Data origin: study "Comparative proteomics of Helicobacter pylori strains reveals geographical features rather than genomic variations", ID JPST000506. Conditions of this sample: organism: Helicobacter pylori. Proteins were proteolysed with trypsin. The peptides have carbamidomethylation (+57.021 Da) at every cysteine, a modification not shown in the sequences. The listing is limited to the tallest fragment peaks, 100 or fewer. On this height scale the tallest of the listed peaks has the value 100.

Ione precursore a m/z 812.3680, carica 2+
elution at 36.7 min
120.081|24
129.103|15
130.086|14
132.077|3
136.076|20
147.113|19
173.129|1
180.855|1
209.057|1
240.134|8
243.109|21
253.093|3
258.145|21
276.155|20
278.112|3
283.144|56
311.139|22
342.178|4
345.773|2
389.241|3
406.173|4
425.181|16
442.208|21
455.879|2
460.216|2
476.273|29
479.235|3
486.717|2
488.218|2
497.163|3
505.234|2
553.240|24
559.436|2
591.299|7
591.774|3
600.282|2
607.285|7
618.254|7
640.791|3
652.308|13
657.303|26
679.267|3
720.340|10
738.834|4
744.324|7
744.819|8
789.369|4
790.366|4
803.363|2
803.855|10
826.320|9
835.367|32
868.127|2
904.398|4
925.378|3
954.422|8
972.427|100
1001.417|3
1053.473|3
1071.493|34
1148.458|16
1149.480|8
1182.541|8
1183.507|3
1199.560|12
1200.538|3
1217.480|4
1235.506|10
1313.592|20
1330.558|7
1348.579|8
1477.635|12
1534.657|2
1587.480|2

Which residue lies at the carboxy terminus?
K = lysine.

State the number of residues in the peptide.
It has 13 residues.

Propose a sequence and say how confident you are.
FYNQVHDEDSLEK
Estimated confidence: near certain, 99%

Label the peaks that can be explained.
147.11 → y1
276.16 → y2
389.24 → y3
476.27 → y4
591.30 → y5
720.34 → y6
835.37 → y7
972.43 → y8
486.72 → y8 2+
1071.49 → y9
1199.56 → y10
600.28 → y10 2+
1313.59 → y11
657.30 → y11 2+
738.83 → y12 2+
311.14 → b2
425.18 → b3
553.24 → b4
652.31 → b5
789.37 → b6
904.40 → b7
1148.46 → b9
1235.51 → b10
618.25 → b10 2+
1348.58 → b11
1477.64 → b12
129.10 → y1-H2O
130.09 → y1-NH3
258.15 → y2-H2O
954.42 → y8-H2O
1053.47 → y9-H2O
1182.54 → y10-NH3
591.77 → y10-NH3 2+
1217.48 → b10-H2O
1330.56 → b11-H2O
283.14 → a2
803.36 → p-H2O 2+
803.86 → p-NH3 2+
243.11 → internal-NQ
253.09 → internal-HD
278.11 → internal-YN
342.18 → internal-NQV
406.17 → internal-YNQ
479.24 → internal-NQVH
497.16 → internal-HDED
120.08 → immonium F
136.08 → immonium Y

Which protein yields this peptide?
ATP-dependent nuclease subunit B (B0X56_02590, A0ABD6QY59, Helicobacter pylori), residues 157 to 169 (shared; other genes: 33).

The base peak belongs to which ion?
m/z 972.427: y8, the last 8 residues (HDEDSLEK), charge 1+.

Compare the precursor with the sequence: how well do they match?
Calculated m/z: 812.3679; error: +0.1 ppm.